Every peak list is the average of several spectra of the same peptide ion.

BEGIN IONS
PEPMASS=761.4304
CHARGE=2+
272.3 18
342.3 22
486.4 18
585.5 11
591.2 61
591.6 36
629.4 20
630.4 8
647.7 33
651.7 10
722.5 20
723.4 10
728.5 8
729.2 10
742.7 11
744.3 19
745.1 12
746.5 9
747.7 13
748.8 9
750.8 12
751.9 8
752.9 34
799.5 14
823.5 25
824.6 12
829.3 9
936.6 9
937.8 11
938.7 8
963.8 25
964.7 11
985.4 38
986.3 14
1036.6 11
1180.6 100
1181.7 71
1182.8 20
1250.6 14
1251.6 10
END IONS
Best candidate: NNLPFLTHVTLPR
Certainty: 0.99
Runners-up: -
PTMs: none
Chemical formula: C70H112N20O18
Ion assignments: y2 +PR = 272.3, y4 +TL = 486.4, y5 +V = 585.5, y6 +H = 722.5, y7 +T = 823.5, y8 +L = 936.6, y10 +PF = 1180.6, y10++ = 591.2, y11++ +L = 647.7, b3 +NNL = 342.3, b8 = 937.8, b9 +V = 1036.6, b11 +TL = 1250.6, prec-H2O++ = 752.9, y6 13C = 723.4, y7 13C = 824.6, y10 13C = 1181.7, b11 13C = 1251.6

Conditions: Source organism: Rattus norvegicus. Fragmentation by CID. Fragment m/z values are accurate only to about 0.5.